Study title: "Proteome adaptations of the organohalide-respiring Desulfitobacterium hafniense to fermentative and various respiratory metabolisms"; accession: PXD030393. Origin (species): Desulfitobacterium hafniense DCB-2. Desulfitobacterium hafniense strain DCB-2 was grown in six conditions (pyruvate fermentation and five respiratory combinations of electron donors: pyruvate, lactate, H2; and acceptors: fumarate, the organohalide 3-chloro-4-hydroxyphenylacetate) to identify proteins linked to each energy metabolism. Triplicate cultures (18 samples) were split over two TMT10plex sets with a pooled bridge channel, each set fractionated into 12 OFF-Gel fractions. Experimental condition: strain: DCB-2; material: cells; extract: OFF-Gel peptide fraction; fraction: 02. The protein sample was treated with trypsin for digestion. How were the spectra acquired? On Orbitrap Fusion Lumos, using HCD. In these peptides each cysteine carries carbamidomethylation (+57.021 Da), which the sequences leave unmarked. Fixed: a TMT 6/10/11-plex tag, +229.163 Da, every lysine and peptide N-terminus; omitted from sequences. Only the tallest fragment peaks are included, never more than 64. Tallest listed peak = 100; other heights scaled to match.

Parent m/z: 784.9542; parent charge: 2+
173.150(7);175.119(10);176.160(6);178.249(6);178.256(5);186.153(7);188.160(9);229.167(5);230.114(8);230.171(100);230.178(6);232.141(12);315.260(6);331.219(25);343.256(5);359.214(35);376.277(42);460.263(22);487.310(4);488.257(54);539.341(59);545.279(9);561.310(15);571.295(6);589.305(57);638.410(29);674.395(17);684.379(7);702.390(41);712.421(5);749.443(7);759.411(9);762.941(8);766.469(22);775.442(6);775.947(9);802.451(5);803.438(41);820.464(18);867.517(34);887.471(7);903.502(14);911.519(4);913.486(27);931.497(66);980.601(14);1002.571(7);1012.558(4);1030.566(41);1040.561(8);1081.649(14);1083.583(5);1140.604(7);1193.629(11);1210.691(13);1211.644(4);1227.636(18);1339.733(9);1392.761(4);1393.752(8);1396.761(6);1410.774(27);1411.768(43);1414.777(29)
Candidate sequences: {"EETLTQVYK": 0.99}
Modifications: only the fixed ones
Intensity explained: 73%
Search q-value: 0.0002
Species: Desulfitobacterium hafniense
Precursor neutral mass: 1567.894 Da
Peak annotations: internal-TQ (230.114) | whole tag (230.171) | a1 (331.219) | b1 (359.214) | y1 (376.277) | a2 (460.263) | b2 (488.257) | y2 (539.341) | a3 (561.310) | b3-H2O (571.295) | b3 (589.305) | y3 (638.410) | a4 (674.395) | b4-H2O (684.379) | b4 (702.390) | y4-NH3 (749.443) | y4 (766.469) | a5 (775.442) | p-H2O^2 (775.947) | b5 (803.438) | y5 (867.517) | a6 (903.502) | b6-H2O (913.486) | b6 (931.497) | y6 (980.601) | a7 (1002.571) | b7-H2O (1012.558) | b7 (1030.566) | y7 (1081.649) | b8 (1193.629) | y8 (1210.691)
Likely co-fragmented peptide: LSGPQAQEIIER/2 at m/z 785.45, with y1 (175.119) | b3 (487.310) | b5 (712.421) | b7 (911.519) | b8 (1040.561) | y9 (1083.583) | y10 (1140.604) | y11 (1227.636)